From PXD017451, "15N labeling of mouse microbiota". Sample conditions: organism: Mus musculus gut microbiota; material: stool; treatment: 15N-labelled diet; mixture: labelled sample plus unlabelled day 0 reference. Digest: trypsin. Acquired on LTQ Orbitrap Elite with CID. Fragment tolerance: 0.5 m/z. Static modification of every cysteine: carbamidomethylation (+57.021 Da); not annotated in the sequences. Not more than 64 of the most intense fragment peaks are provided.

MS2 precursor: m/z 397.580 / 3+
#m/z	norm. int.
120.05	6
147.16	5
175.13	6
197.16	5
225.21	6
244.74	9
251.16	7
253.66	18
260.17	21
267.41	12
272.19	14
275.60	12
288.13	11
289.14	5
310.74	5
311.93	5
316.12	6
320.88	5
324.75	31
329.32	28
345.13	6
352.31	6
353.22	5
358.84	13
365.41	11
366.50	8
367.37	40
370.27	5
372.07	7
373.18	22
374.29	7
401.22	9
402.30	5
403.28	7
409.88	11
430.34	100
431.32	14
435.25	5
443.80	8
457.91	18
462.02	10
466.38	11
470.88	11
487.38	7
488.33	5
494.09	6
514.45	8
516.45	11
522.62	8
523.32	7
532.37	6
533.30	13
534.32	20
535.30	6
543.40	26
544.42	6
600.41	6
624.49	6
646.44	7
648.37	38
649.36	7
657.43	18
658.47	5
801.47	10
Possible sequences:
#1 LHPSVNLGIIK [more likely than not]
#2 LHPSVNIGIIK [less likely]
These differ only by I and L, which have the same mass.
Peak labels (first sequence): y1 147.16; b2 251.16; y2 260.17; y5^2 272.19; b6^2 324.75; y6^2 329.32; b8-NH3^2 or b8-H2O^2 401.22; b8^2 409.88; y4 430.34; y4 M+1 431.32; b4 435.25; b9^2 466.38; y9^2 470.88; b5 534.32; b5 M+1 535.30; y5 543.40; y5 M+1 544.42; b6 648.37; b6 M+1 649.36; y6 657.43; y6 M+1 658.47; b8-NH3 801.47